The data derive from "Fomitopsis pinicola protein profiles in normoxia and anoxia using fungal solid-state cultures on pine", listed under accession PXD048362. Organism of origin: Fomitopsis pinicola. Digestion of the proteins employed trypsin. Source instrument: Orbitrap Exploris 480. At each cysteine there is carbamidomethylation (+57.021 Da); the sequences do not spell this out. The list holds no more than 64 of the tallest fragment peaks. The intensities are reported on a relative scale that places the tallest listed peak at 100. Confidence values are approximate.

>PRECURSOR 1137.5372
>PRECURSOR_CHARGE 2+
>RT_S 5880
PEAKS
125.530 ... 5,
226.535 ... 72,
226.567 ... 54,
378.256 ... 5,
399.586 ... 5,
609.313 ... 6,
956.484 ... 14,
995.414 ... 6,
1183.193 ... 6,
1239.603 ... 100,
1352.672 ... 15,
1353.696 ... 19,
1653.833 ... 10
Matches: {"IFCGGSNWIPADSFLTTMTR": "toss-up, 60%", "something unlisted": "toss-up, 40%"}
Precursor neutral mass: 2273.060 Da
Identified fragments:
m/z 1239.603: y11
m/z 1352.672: y12
m/z 956.484: y8
m/z 609.313: y5